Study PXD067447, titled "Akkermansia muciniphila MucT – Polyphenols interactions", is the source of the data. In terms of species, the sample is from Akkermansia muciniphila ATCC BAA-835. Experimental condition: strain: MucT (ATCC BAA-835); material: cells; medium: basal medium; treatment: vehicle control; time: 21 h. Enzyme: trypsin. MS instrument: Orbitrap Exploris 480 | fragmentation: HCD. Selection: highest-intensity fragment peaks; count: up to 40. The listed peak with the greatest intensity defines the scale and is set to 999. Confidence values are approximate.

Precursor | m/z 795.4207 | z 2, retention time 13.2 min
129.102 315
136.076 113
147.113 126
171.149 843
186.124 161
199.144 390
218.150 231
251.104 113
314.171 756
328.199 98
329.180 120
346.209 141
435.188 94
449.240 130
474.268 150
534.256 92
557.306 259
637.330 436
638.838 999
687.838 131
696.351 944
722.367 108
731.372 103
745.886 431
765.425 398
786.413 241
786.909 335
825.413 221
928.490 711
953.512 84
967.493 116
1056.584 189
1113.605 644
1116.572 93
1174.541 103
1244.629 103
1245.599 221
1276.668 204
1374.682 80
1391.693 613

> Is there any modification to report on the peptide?
No modifications to list.

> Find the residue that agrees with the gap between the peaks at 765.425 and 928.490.
Measured gap 163.065 versus residue mass 163.063: a match to tyrosine (Y).

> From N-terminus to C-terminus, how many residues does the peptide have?
13 residues.

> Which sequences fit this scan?
VVDYGKYKYQQAK
Conf.: confident

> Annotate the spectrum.
147.113 = y1; 218.150 = y2; 346.209 = y3; 474.268 = y4; 637.330 = y5; 765.425 = y6; 928.490 = y7; 1056.584 = y8; 1113.605 = y9; 557.306 = y9 2+; 1276.668 = y10; 638.838 = y10 2+; 1391.693 = y11; 696.351 = y11 2+; 745.886 = y12 2+; 199.144 = b2; 314.171 = b3; 534.256 = b5; 825.413 = b7; 953.512 = b8; 1116.572 = b9; 1244.629 = b10; 722.367 = b12 2+; 129.102 = y1-H2O; 328.199 = y3-H2O; 329.180 = y3-NH3; 687.838 = y11-NH3 2+; 171.149 = a2; 786.413 = parent-H2O 2+; 786.909 = parent-NH3 2+; 186.124 = internal GK; 435.188 = internal VDYG; 136.076 = Y immonium

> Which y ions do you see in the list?
y1, y2, y3, y4, y5, y6, y7, y8, y9, y10, y11 and y12.